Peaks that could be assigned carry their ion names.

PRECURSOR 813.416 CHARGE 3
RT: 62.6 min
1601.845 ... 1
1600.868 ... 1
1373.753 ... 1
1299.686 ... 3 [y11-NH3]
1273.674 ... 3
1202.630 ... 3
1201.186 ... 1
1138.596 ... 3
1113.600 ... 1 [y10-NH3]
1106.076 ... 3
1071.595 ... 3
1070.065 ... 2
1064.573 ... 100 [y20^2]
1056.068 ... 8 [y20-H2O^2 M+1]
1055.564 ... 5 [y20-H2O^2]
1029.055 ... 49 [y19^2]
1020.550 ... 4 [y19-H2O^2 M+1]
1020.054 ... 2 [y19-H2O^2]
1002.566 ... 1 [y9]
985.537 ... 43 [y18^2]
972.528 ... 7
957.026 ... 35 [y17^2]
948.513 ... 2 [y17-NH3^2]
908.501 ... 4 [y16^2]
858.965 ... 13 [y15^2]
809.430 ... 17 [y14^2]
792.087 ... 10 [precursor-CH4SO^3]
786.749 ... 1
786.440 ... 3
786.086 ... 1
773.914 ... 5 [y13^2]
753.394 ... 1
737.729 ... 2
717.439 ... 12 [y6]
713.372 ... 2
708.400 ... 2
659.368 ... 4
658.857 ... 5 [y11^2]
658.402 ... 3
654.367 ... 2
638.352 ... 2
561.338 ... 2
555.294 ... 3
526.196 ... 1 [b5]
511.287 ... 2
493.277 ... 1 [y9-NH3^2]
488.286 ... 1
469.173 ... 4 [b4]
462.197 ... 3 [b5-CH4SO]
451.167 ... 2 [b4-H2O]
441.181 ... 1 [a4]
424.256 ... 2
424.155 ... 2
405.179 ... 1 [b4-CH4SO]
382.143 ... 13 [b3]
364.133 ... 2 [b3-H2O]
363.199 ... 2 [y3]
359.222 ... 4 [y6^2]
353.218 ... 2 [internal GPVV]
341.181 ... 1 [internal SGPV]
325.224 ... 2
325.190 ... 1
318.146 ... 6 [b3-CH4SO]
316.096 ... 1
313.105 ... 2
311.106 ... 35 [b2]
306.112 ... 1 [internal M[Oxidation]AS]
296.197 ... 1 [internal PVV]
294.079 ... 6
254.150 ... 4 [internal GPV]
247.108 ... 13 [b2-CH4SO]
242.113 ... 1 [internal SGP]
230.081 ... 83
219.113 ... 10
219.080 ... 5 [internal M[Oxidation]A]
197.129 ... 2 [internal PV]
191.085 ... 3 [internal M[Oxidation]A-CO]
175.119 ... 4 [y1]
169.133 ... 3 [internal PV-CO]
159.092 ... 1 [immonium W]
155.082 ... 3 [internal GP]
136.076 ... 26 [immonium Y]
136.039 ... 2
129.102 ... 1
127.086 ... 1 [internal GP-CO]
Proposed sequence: YM[Oxidation]ASGPVVAMVWQGLDVVRTSR
Match probability: 0.99
Mods: oxidation on M2
Molecular formula: C107H172N30O31S2
Theoretical neutral mass: 2437.2246 Da
Share of listed intensity explained: 74%
Backbone bonds with an ion: 13 of 21
Protein match: Nucleoside diphosphate kinase 3 (NME3, Q13232)
Taxon: Homo sapiens

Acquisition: The sample derives from Homo sapiens. Peptides were generated by digestion with trypsin. Fragment ions were generated by HCD.